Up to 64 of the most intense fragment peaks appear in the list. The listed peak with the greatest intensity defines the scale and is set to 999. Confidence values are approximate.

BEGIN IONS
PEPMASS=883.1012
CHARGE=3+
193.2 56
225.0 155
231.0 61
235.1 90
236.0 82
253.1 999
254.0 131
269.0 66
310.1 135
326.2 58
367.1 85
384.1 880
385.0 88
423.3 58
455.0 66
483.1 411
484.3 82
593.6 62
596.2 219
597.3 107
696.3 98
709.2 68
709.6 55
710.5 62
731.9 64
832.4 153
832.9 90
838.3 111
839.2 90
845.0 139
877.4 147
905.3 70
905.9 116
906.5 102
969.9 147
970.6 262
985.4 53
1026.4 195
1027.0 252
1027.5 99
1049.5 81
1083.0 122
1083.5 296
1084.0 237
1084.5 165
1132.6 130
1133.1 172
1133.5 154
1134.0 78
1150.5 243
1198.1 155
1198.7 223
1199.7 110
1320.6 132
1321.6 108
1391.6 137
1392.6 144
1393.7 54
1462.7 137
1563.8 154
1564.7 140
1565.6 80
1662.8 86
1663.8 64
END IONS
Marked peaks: y2 +YK = 310.1; y3 +L = 423.3; y8 = 1049.5; y9 +T = 1150.5; y11 +GI = 1320.6; y12 +A = 1391.6; y12^2 = 696.3; y13 +A = 1462.7; y13^2 = 731.9; y14 +T = 1563.8; y15 +V = 1662.8; y16^2 +F = 905.9; y17^2 +E = 969.9; y18^2 +L = 1027.0; y19^2 +L = 1083.5; y20^2 +V = 1133.1; y21^2 +M = 1198.1; y22^3 +H = 845.0; b2 +DH = 253.1; b3 +M = 384.1; b4 +V = 483.1; b5 +L = 596.2; b6 +L = 709.2; b7 +E = 838.3; b8 +F = 985.4; b10^2 +VT = 593.6; y9-NH3 = 1133.5; b2-H2O = 235.1; a2 = 225.0; precursor-H2O^3 = 877.4; b3 13C = 385.0; b4 13C = 484.3; b5 13C = 597.3; y11 13C = 1321.6; y12 13C = 1392.6; y14 13C = 1564.7; y15 13C = 1663.8
Candidates:
  DHMVLLEFVTAAGITH(cam)GMDELYK (speculative)
  DHMVLLEFVTAAGITHGM(cam)DELYK (speculative)
  DHMVLLEFVTAAGITHGMDE(cam)LYK (speculative)
  DHMVLLEFVTAAGITHGMD(cam)ELYK (speculative)
Observed mass: 2646.282 Da

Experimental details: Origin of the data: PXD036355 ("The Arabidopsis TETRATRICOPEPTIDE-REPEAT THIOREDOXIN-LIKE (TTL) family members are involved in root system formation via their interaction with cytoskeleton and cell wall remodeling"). organism=Arabidopsis thaliana. Recorded for this sample: material: seedlings (2-week-old); extract: anti-GFP immunoprecipitate. The protease used was trypsin. The experiment used Orbitrap Fusion as its mass spectrometer. MS2 resolution: low (0.5 m/z tolerance).